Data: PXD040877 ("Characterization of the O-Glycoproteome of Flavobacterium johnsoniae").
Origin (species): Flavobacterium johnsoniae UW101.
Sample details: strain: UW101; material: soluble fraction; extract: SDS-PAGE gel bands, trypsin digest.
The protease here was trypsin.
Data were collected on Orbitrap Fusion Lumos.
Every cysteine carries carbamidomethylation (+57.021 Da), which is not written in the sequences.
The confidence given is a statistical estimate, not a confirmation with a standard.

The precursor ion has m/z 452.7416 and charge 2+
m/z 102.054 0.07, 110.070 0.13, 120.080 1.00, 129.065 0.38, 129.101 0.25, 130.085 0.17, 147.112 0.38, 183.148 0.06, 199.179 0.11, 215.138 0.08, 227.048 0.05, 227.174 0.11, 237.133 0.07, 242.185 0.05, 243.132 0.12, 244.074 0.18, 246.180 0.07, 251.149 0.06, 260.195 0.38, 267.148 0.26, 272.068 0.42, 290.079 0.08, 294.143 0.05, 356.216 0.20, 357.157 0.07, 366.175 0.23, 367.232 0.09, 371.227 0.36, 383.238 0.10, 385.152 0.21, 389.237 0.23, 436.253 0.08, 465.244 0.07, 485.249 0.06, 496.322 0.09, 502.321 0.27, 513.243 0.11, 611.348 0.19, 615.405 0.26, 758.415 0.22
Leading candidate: ECLIEIK (confident)
Elemental formula: C39H69N9O13S
Theoretical neutral mass: 903.4736 Da
Error: -5.4 ppm
Matched intensity: 51%
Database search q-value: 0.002
Order not fixed by the main ion series: E1-C2
Peak identities: a1 (102.054), y1-H2O (129.101), y1-NH3 (130.085), y1 (147.112), int LI-CO (199.179), int IE-CO (215.138), int LI (227.174), y2-H2O (242.185), int IE (243.132), y2 (260.195), b2-H2O (272.068), b2 (290.079), int LIE (356.216), y3-H2O (371.227), b3-H2O (385.152), y3 (389.237), y4 (502.321), y5 (615.405)
Probably mixed in: FFDLHVK (2+, m/z 453.24): y2 (246.180), y3 (383.238), y4 (496.322), y5 (611.348), y6 (758.415)